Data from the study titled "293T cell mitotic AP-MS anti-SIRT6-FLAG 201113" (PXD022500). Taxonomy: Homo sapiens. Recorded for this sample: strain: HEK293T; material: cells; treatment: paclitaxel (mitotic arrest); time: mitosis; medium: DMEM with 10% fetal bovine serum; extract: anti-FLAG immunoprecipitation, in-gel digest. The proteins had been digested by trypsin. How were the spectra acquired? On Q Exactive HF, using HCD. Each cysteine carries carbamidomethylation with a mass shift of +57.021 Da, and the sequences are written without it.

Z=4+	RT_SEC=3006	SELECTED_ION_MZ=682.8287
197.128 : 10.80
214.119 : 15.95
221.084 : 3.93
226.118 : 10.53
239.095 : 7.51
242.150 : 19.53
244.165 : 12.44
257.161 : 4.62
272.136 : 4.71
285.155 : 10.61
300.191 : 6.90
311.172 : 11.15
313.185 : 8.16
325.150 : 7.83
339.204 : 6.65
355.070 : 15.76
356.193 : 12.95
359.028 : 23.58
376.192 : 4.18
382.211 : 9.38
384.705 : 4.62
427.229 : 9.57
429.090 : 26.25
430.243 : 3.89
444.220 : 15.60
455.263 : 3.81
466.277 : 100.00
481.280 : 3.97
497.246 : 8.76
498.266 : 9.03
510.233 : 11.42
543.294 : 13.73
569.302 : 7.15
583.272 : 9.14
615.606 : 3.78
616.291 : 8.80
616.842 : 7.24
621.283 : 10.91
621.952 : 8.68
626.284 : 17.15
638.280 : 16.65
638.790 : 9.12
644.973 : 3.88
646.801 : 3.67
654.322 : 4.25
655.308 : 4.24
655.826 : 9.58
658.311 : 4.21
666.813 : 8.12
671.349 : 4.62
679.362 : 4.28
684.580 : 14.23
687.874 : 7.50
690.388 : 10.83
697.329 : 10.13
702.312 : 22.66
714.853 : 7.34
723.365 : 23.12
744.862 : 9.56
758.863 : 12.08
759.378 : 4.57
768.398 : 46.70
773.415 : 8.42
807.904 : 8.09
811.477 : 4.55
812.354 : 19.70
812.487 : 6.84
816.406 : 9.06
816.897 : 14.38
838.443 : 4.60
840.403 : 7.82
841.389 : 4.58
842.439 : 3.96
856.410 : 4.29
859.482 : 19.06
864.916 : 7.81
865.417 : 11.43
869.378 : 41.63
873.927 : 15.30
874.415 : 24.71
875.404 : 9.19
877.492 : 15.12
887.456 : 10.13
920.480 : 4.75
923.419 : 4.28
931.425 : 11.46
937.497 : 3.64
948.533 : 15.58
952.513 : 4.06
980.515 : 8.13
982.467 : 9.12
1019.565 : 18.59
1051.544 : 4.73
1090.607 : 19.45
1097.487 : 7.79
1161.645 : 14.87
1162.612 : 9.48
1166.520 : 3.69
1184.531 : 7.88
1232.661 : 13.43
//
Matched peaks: b(2) 272.136 | int. QVG 285.155 | int. SVI 300.191 | int. NVP 311.172 | y(7)-NH3^2+ 376.192 | int. PQVG 382.211 | y(7)^2+ 384.705 | y(4) 444.220 | b(4) 497.246 | y(5) 543.294 | b(5) 626.284 | y(6)-NH3 654.322 | y(12)-NH3^2+ 658.311 | y(12)^2+ 666.813 | y(6) 671.349 | b(6) 697.329 | y(13)-NH3^2+ 714.853 | y(13)^2+ 723.365 | y(7) 768.398 | y(15)-NH3^2+ 807.904 | b(7) 812.354 | y(15)^2+ 816.406 | y(16)-H2O^2+ 864.916 | y(16)-NH3^2+ 865.417 | b(8) 869.378 | y(16)^2+ 873.927 | b(17)^2+ 931.425 | b(9) 982.467 | b(10) 1097.487 | b(11)-H2O 1166.520 | b(11) 1184.531
Leading candidate: DRPQEADGIDSVIVVDNVPQVGPDR + a potassium ion in place of a proton (+37.956 Da) (site open) (0.90)
Taxon: Homo sapiens